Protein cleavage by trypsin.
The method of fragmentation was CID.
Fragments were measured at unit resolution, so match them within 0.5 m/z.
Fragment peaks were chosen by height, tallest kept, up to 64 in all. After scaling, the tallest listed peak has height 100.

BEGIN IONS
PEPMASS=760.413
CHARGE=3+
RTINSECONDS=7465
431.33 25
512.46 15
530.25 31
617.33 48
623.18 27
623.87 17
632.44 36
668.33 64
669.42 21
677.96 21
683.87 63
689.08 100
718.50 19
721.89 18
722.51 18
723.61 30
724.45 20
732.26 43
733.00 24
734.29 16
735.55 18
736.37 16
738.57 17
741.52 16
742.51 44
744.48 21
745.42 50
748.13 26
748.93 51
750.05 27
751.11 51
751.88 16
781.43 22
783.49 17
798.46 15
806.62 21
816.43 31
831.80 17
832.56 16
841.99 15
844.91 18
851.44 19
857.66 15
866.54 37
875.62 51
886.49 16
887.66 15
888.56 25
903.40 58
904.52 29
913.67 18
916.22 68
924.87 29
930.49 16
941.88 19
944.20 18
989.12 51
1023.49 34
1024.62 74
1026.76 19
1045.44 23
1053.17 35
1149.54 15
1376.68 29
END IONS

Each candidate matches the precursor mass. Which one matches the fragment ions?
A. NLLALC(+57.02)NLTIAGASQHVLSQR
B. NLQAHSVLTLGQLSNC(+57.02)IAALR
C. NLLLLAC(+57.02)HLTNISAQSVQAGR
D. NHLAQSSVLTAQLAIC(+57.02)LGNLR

Answer: C
The counts of b and y ions that match are 5 for A, 5 for B, 21 for C and 5 for D.

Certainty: secure
Peaks accounted for: y4 at 431.33, y5 at 530.25, y6 at 617.33, b11++ at 632.44, b12++ at 689.08, y20+++ at 722.51, b13-H2O++ at 723.61, b13++ at 732.26, y14++ at 741.52, y7 at 745.42, b7-NH3 at 781.43, b7 at 798.46, y8 at 816.43, b15++ at 831.80, b16-H2O++ at 866.54, b16++ at 875.62, y9 at 903.40, y9 M+1 at 904.52, y17++ at 913.67, b17++ at 924.87, b18++ at 989.12, b19++ at 1024.62, y19++ at 1026.76, b20++ at 1053.17, b10 at 1149.54, b12 at 1376.68